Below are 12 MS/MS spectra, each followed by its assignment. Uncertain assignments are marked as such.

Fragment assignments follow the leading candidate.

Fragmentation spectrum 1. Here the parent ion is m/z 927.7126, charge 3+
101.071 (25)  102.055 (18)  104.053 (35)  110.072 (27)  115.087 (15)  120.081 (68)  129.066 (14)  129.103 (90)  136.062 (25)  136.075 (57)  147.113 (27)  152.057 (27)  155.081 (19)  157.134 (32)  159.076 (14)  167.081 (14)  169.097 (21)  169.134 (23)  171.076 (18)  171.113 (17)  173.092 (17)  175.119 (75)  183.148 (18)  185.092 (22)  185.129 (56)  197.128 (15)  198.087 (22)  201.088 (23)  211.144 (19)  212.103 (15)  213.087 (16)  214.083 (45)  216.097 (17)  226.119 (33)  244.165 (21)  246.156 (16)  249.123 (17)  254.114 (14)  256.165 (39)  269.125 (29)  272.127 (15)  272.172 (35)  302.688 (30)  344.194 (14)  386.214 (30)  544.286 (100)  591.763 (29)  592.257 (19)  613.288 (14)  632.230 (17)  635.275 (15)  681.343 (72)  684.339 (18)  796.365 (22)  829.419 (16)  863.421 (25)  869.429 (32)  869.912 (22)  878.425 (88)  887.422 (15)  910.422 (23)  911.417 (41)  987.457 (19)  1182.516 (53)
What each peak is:
y1: 175.119
y5: 544.286
y6: 681.343
y7: 796.365
y11: 1182.516
y11^2: 591.763
y12^2: 635.275
b3-H3PO4: 214.083
b7-H3PO4: 632.230
immonium E: 102.055
immonium M: 104.053
immonium H: 110.072
immonium F: 120.081
Rank 1: S[Phospho]GSMSAELTFMSTTSPSSDDHPGTNR selected as M+1
Conf.: 20%
Close rivals: SGS[Phospho]MSAELTFMSTTSPSSDDHPGTNR selected as M+1 [20%]; SGSMS[Phospho]AELTFMSTTSPSSDDHPGTNR selected as M+1 [15%]; SGSMSAELTFMS[Phospho]TTSPSSDDHPGTNR selected as M+1 [10%]
Localization is not certain.

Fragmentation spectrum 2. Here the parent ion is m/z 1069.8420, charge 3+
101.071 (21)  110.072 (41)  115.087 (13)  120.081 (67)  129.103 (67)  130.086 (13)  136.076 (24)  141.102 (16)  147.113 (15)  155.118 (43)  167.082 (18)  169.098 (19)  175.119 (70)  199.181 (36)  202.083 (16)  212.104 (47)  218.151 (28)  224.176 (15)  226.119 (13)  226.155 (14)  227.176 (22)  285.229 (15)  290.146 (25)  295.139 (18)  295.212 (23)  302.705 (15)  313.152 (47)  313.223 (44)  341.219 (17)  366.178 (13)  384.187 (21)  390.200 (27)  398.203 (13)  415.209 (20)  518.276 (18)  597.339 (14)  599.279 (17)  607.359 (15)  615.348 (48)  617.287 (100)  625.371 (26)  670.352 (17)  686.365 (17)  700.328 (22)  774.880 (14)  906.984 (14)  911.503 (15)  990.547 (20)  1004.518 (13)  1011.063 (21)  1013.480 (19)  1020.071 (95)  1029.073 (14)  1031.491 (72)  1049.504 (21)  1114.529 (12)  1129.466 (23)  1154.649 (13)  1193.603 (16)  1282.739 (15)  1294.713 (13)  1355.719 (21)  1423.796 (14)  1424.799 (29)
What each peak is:
y1: 175.119
y2: 290.146
y5: 617.287
y9: 1129.466
b3: 313.223
b6: 625.371
b12: 1294.713
y5-H2O: 599.279
y6-H3PO4: 700.328
y9-H3PO4: 1031.491
b2-H2O: 224.176
b3-H2O: 295.212
b6-H2O: 607.359
b19-H3PO4^2: 990.547
a3: 285.229
internal PNT-H2O: 295.139
internal PNT: 313.152
internal APNT: 384.187
internal PPSLFQ: 670.352
immonium Q: 101.071
immonium H: 110.072
immonium F: 120.081
Rank 1: KLAPNTPPSLFQPAPSHIT[Phospho]PPHT[Phospho]PTEDR selected as M+1
Conf.: 85%
Taxon: Neurospora crassa

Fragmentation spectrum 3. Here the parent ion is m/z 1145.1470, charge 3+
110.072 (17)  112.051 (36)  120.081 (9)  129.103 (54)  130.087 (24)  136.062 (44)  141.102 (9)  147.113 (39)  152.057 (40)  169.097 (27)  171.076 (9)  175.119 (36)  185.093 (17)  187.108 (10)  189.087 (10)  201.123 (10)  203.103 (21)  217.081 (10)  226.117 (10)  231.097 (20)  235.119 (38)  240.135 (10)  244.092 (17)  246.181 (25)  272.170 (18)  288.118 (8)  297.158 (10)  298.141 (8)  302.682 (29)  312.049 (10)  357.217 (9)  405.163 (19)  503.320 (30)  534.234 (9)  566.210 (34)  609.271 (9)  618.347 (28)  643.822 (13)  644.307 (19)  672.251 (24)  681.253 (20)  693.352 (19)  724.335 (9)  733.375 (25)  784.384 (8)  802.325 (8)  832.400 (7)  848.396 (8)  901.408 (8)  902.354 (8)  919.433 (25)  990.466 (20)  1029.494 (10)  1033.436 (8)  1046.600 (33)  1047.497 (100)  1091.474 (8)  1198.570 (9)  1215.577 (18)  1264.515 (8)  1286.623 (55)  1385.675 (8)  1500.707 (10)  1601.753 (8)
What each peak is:
y1: 147.113
y2: 246.181
y4: 503.320
y5: 618.347
y6: 733.375
y7: 848.396
y8: 919.433
y9: 990.466
y10: 1047.497
b2: 231.097
b8: 902.354
b13^2: 681.253
y1-H2O: 129.103
y1-NH3: 130.087
y3-H2O: 357.217
y10-H2O: 1029.494
y12-H3PO4: 1215.577
y13-H3PO4: 1286.623
y13-H3PO4^2: 643.822
y14-H3PO4: 1385.675
y14-H3PO4^2: 693.352
y15-H3PO4: 1500.707
y16-H3PO4: 1601.753
b5-H3PO4: 534.234
b11-H3PO4: 1091.474
b13-H2O^2: 672.251
b15-H3PO4^2: 724.335
a2: 203.103
internal VS-H2O: 169.097
internal ST-H2O: 171.076
internal VS: 187.108
internal ST: 189.087
internal SE: 217.081
internal PH: 235.119
internal AGD: 244.092
internal SEA: 288.118
internal STTD: 405.163
immonium H: 110.072
Rank 1: TEPHS[Phospho]GNVSEAGDLASTTDVAS[Phospho]VGAADDDKEVK selected as M+1
Conf.: 50%
Close rivals: TEPHSGNVS[Phospho]EAGDLASTTDVAS[Phospho]VGAADDDKEVK selected as M+1 [40%]
Localization is not certain.
Taxon: Neurospora crassa

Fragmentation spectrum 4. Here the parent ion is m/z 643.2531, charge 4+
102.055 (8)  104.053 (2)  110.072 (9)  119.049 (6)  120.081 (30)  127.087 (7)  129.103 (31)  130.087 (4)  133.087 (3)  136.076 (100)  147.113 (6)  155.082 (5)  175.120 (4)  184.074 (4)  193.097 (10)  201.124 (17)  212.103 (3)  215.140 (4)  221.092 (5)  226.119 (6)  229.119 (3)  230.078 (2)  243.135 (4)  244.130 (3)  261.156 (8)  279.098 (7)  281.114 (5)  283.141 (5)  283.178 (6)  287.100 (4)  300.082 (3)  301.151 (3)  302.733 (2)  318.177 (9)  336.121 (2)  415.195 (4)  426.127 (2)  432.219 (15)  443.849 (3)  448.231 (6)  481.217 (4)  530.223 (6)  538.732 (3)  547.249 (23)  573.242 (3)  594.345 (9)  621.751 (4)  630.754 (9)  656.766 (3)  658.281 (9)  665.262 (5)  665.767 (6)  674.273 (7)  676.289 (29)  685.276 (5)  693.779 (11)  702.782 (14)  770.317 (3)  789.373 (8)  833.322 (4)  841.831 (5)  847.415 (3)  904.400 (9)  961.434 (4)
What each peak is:
y1: 147.113
y2: 261.156
y3: 318.177
y4: 432.219
y5: 547.249
y6: 676.289
y7: 789.373
y8: 904.400
b2: 155.082
b3: 212.103
b5: 448.231
b9: 961.434
b9^2: 481.217
b10^2: 538.732
y1-H2O: 129.103
y1-NH3: 130.087
y2-NH3: 244.130
y3-NH3: 301.151
y4-NH3: 415.195
y5-NH3: 530.223
y6-H2O: 658.281
b11-H3PO4^2: 573.242
b12-H3PO4^2: 630.754
b13-H3PO4^2: 674.273
b14-H3PO4^2: 702.782
b16-H3PO4^2: 841.831
a2: 127.087
internal GY-CO: 193.097
internal DL-CO: 201.124
internal LE-CO: 215.140
internal GY: 221.092
internal DL: 229.119
internal DN: 230.078
internal LE: 243.135
internal YD: 279.098
internal DNG: 287.100
internal GYD: 336.121
immonium E: 102.055
immonium H: 110.072
immonium F: 120.081
immonium Y: 136.076
Rank 1: GPGVHHNFDDS[Phospho]DSGYDLEDNGNK selected as M+1
Conf.: 95%
Taxon: Neurospora crassa

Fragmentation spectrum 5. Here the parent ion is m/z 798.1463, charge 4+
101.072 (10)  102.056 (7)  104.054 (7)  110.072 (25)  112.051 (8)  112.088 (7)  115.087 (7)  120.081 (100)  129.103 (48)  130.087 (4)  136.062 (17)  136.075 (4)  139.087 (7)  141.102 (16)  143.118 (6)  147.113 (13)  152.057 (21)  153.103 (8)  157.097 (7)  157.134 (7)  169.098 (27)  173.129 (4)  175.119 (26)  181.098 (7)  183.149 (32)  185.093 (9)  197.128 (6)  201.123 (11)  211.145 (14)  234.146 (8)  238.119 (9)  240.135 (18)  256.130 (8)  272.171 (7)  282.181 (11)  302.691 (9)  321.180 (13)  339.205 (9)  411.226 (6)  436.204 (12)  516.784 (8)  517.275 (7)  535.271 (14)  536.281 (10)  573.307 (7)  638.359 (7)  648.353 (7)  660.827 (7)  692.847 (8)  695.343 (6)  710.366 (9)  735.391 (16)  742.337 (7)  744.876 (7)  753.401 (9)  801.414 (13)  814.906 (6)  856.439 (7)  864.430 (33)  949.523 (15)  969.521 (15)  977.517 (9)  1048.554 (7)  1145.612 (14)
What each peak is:
y1: 147.113
y2: 234.146
y3: 321.180
y4: 436.204
y5: 535.271
y6: 648.353
y7: 735.391
y8: 864.430
y9: 977.517
y10: 1048.554
y11: 1145.612
y11^2: 573.307
y1-H2O: 129.103
y1-NH3: 130.087
b2-H2O: 240.135
b7-NH3: 742.337
a1: 102.056
internal PAI: 282.181
internal PAIE: 411.226
immonium M: 104.054
immonium H: 110.072
immonium R-NH3: 112.088
immonium Y: 136.075
Rank 1: EKSPPGYHDGRPVIMVLS[Phospho]PAIESIVDSSK selected as M+1
Conf.: 50%
Close rivals: EKS[Phospho]PPGYHDGRPVIMVLSPAIESIVDSSK selected as M+1 [30%]; EKSPPGY[Phospho]HDGRPVIMVLSPAIESIVDSSK selected as M+1 [10%]
Localization is not certain.
Taxon: Neurospora crassa

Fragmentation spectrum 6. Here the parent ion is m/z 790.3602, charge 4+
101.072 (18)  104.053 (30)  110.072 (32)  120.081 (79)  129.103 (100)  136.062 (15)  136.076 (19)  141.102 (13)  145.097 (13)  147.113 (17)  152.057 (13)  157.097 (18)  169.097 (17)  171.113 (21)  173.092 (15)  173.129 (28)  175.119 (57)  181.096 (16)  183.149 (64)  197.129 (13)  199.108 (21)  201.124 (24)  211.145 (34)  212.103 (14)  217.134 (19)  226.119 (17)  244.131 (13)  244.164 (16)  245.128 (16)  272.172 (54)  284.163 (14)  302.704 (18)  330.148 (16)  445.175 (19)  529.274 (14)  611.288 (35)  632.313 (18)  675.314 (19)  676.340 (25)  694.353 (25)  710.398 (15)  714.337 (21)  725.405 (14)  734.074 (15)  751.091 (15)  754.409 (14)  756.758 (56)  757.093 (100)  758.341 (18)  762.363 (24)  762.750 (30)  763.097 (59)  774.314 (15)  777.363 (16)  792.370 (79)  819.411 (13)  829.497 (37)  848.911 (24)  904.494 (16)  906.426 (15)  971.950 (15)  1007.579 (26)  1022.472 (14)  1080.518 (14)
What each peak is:
y1: 175.119
y2: 272.172
y6: 694.353
y8: 904.494
y15^2: 819.411
y27^4: 751.091
b2: 157.097
b3: 244.131
b8: 754.409
y5-H2O: 529.274
y6-H2O: 676.340
b3-H2O: 226.119
a2: 129.103
immonium M: 104.053
immonium H: 110.072
immonium F: 120.081
Rank 1: GVSDKPVAPEEM[Oxidation]S[Phospho]PHPDDTPAPLFSTSPR selected as M+1
Conf.: 55%
Close rivals: GVSDKPVAPEEM[Oxidation]SPHPDDT[Phospho]PAPLFSTSPR selected as M+1 [15%]
Localization is not certain.

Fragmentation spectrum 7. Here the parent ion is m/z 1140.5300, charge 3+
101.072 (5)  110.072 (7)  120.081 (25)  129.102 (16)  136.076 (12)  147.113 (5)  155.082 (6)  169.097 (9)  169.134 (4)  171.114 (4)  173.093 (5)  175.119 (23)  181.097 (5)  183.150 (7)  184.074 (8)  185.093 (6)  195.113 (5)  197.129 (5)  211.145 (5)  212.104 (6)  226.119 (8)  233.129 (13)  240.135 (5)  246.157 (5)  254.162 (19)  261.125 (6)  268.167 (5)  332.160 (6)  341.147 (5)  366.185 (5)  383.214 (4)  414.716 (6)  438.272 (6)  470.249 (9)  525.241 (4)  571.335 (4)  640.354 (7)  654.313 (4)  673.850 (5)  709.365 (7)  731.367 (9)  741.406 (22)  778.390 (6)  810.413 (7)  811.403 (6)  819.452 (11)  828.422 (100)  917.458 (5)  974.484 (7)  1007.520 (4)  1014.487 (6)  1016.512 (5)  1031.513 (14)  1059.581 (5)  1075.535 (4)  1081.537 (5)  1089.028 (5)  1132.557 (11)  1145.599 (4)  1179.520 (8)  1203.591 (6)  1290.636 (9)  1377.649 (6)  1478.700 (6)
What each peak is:
y1: 175.119
y7: 731.367
y7^2: 366.185
y8: 828.422
y8^2: 414.716
y10: 1014.487
y12: 1290.636
b2: 211.145
b7: 819.452
b11: 1145.599
b13^2: 673.850
b14^2: 709.365
y8-H2O: 810.413
y8-NH3: 811.403
a2: 183.150
immonium H: 110.072
immonium Y: 136.076
Rank 1: LPSHIRDPSAASNASS[Phospho]LTGDAYLADPPSAVSDR selected as M+1
Conf.: 30%
Close rivals: LPSHIRDPSAASNASSLT[Phospho]GDAYLADPPSAVSDR selected as M+1 [30%]; LPSHIRDPSAASNAS[Phospho]SLTGDAYLADPPSAVSDR selected as M+1 [20%]
Localization is not certain.

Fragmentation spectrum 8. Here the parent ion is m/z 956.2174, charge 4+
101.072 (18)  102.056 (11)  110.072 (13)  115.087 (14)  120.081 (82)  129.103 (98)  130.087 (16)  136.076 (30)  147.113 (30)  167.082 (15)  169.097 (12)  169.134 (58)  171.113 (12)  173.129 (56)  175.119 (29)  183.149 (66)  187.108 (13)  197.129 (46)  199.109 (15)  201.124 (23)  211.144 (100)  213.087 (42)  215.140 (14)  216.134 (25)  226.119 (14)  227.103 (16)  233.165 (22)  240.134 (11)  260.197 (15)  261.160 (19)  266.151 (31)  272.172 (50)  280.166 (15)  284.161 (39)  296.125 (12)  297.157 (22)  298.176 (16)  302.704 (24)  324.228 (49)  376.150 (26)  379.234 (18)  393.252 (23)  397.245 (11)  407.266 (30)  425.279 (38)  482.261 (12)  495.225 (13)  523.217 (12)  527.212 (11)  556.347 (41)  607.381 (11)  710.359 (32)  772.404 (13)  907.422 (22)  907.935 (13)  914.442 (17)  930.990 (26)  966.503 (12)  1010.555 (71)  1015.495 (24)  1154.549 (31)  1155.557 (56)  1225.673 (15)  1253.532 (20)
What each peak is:
y1: 147.113
y2: 260.197
y5: 556.347
y9: 1010.555
y11: 1225.673
y16^2: 930.990
y17^2: 966.503
b2: 201.124
b3: 298.176
y1-H2O: 129.103
y1-NH3: 130.087
b3-H2O: 280.166
b4-H2O: 393.252
b6-H3PO4: 607.381
a2: 173.129
internal PAQ: 297.157
internal IPL: 324.228
internal PDY: 376.150
internal PDYF: 523.217
immonium Q: 101.072
immonium E: 102.056
immonium F: 120.081
immonium Y: 136.076
Rank 1: SIPLLT[Phospho]PESPTDNNNNTAPDYFLSKPVEEPAQLK selected as M+2
Conf.: 40%
Close rivals: SIPLLTPES[Phospho]PTDNNNNTAPDYFLSKPVEEPAQLK selected as M+2 [35%]
Localization is not certain.

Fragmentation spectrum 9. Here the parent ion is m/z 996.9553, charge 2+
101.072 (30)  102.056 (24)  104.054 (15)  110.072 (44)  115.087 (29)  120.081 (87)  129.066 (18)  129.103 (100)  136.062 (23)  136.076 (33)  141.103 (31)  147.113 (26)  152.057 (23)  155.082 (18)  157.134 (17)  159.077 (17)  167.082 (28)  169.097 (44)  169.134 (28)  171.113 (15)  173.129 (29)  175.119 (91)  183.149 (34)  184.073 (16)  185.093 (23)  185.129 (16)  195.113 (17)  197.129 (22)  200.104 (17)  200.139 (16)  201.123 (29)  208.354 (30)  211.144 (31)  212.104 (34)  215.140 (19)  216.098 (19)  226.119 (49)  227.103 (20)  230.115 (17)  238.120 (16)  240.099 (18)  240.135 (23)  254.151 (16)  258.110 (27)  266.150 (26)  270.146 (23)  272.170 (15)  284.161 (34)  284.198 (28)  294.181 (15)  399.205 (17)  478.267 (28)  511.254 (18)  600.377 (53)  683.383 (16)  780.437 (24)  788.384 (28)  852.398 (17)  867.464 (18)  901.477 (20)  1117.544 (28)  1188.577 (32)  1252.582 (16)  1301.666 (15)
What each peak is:
y1: 175.119
y8: 852.398
y12: 1252.582
y9-CH4SO: 901.477
y11-CH4SO: 1117.544
y13-CH4SO: 1301.666
b3-H3PO4: 258.110
immonium E: 102.056
immonium M: 104.054
Rank 1: S[Phospho]STLSALASELGSDAM[Oxidation]SIR selected as M+1
Conf.: 25%
Close rivals: SSTLS[Phospho]ALASELGSDAM[Oxidation]SIR selected as M+1 [15%]
Localization is not certain.

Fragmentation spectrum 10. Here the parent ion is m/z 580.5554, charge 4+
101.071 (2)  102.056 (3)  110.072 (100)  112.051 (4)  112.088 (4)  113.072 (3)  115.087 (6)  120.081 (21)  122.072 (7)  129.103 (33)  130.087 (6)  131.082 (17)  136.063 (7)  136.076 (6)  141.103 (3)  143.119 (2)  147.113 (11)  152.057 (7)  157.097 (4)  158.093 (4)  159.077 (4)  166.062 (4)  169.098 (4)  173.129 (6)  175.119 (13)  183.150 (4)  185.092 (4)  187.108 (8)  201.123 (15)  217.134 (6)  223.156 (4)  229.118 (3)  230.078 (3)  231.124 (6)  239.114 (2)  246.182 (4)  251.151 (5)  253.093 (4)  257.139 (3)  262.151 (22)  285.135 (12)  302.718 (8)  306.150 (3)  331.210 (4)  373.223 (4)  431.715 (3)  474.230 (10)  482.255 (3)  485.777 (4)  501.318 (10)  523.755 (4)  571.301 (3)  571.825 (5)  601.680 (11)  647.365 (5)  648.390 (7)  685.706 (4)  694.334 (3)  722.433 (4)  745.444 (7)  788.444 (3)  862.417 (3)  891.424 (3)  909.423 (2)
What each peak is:
y1: 175.119
y3: 331.210
y5: 501.318
y6: 648.390
y7: 745.444
y7^2: 373.223
b3^3: 113.072
y1-NH3: 158.093
y8-NH3: 909.423
y16-NH3^2: 862.417
b4-NH3^2: 217.134
immonium E: 102.056
immonium H: 110.072
immonium R-NH3: 112.088
immonium F: 120.081
Rank 1: KHAIKETSPIGETT[Phospho]PFGIVGR selected as M+1
Conf.: 30%
Close rivals: KHAIKETS[Phospho]PIGETTPFGIVGR selected as M+1 [25%]; KHAIKETSPIGET[Phospho]TPFGIVGR selected as M+1 [10%]
Localization is not certain.

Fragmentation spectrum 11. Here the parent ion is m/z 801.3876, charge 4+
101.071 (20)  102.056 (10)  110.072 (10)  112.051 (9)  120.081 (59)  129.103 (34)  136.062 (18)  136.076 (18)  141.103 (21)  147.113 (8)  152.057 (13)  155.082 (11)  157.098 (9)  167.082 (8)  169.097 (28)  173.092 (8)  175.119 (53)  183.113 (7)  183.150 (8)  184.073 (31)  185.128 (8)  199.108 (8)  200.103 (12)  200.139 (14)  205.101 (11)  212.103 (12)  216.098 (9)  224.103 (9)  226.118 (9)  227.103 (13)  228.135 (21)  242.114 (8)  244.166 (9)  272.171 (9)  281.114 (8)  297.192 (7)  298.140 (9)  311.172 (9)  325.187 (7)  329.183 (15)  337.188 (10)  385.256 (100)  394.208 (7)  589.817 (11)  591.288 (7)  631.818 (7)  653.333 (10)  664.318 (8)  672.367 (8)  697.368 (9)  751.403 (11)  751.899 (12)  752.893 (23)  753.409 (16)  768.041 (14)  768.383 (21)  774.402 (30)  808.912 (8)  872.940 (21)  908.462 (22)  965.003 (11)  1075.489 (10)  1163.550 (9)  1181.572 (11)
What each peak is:
y1: 175.119
y3: 385.256
y10^2: 589.817
y12^2: 697.368
y14^2: 774.402
b2: 228.135
b3: 329.183
b10: 1075.489
y15-H3PO4^2: 808.912
y17-H3PO4^2: 872.940
y18-H3PO4^2: 908.462
y19-H3PO4^2: 965.003
b3-H2O: 311.172
a2: 200.139
internal AGA: 200.103
immonium Q: 101.071
Rank 1: INTMVDSDAQVLAGAS[Phospho]PGNTPVNDRPDPLR selected as M+2
Conf.: 90%
Taxon: Neurospora crassa

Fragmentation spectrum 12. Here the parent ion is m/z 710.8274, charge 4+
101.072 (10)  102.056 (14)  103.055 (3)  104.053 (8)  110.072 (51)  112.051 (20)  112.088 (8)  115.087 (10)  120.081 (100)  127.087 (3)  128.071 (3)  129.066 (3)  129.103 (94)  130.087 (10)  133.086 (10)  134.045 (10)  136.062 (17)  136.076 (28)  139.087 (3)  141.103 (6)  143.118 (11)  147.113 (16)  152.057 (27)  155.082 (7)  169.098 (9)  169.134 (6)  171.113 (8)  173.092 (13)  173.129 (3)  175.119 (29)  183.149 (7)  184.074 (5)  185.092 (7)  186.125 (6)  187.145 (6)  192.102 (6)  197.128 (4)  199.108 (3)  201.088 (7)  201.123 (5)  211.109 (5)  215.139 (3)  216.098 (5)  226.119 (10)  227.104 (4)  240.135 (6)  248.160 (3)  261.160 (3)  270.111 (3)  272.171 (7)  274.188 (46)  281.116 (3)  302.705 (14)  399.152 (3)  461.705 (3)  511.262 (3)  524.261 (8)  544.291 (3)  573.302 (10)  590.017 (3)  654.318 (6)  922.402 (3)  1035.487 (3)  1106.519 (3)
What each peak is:
y1: 175.119
y2: 274.188
y5: 573.302
b2: 186.125
b6: 524.261
b10: 922.402
b10^2: 461.705
b11: 1035.487
y10-H3PO4: 1106.519
b2-NH3: 169.098
b3-NH3: 226.119
internal PDAD: 399.152
immonium E: 102.056
immonium M: 104.053
immonium H: 110.072
immonium R-NH3: 112.088
Rank 1: GKGSGHPDADLMNNKLPEHTS[Phospho]PSDVR selected as M+1
Conf.: 75%
Close rivals: GKGSGHPDADLMNNKLPEHT[Phospho]SPSDVR selected as M+1 [15%]
Localization is not certain.
Taxon: Neurospora crassa

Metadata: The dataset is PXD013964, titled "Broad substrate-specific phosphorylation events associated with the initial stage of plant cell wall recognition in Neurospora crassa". The sample analysed here came from Neurospora crassa. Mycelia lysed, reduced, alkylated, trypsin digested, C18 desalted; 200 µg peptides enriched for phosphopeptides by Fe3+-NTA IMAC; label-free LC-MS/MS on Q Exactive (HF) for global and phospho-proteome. Protease for the digest: trypsin.